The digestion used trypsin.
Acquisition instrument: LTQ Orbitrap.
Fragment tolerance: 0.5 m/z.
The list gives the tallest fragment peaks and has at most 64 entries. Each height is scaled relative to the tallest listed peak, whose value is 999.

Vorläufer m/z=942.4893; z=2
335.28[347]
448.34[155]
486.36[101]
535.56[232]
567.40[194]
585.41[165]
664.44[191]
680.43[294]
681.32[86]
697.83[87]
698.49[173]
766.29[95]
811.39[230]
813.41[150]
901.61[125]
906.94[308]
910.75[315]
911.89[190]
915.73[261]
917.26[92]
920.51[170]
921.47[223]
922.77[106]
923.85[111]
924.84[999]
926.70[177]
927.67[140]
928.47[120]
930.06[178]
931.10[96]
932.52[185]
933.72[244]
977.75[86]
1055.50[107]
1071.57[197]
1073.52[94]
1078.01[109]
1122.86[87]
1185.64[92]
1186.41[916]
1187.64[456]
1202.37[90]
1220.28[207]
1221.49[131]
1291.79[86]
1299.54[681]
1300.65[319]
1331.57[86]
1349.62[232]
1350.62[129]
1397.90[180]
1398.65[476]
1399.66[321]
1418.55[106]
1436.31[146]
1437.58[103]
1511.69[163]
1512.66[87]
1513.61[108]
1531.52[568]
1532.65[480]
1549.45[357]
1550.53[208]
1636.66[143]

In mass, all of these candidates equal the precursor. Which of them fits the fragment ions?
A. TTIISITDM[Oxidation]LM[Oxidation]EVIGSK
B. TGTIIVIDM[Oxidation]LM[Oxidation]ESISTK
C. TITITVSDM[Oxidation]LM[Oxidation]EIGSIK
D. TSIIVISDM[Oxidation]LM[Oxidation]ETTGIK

B fits best.

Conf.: 0.99
Labelled peaks: y8 at 924.84; y10 at 1186.41; y11 at 1299.54; y12 at 1398.65; y3 at 335.28; y12+i at 1399.66; y11+i at 1300.65; b7-H2O at 680.43; p-H2O^2 at 933.72; b12 at 1349.62; y7 at 811.39; y9 at 1071.57; b6-H2O at 567.40; y6 at 664.44; b7 at 698.49; b6 at 585.41; y13 at 1511.69; y4 at 448.34; b8 at 813.41; b15 at 1636.66; b12+i at 1350.62; b10-H2O at 1055.50; b13-H2O at 1418.55; b5 at 486.36; b10 at 1073.52; y13+i at 1512.66; b12-H2O at 1331.57; b7-H2O+i at 681.32